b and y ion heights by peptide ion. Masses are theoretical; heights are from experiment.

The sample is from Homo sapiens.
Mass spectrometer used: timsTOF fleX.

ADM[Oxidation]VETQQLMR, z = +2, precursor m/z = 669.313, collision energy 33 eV
562.2177/1000 b5+
905.4509/357 y7+
919.3826/186 b8+
1004.5193/643 y8+
1032.4667/529 b9+

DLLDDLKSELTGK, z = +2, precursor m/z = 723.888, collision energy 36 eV
875.5197/857 y8+
990.5466/449 y9+
1029.5099/979 b9+
1105.5735/1000 y10+
1142.5940/898 b10+

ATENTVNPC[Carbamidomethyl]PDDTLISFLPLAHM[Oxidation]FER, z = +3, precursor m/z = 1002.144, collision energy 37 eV
730.3366/150 b7+
903.4664/325 y15++
987.4200/262 b9+
1009.5062/550 y17++
1016.4982/625 y8+
1089.5216/650 y18++
1129.5823/387 y9+
1138.0480/1000 y19++
1195.0693/763 y20++
1244.6036/500 y21++

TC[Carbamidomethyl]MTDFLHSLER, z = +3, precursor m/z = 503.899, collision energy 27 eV
624.8057/784 y10++
641.3365/588 y5+
901.4890/902 y7+
1016.5160/1000 y8+
1117.5636/1000 y9+

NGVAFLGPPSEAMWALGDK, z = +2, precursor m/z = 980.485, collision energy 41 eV
891.4393/167 y8+
1020.4819/683 y9+
1069.5312/1000 b11+
1107.5139/167 y10+
1301.6195/900 y12+

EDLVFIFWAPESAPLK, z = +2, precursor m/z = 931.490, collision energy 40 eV
358.1609/521 b3+
812.4512/180 y8+
864.4502/332 b7+
998.5306/1000 y9+
1050.5295/392 b8+
1121.5667/51 b9+
1145.5990/207 y10+

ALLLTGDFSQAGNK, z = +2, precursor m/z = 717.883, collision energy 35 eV
831.4611/387 b8+
866.4003/155 y8+
918.4931/169 b9+
923.4218/465 y9+
1024.4694/1000 y10+
1046.5516/366 b10+
1117.5887/289 b11+
1137.5535/718 y11+
1250.6376/239 y12+
1288.6532/183 b13+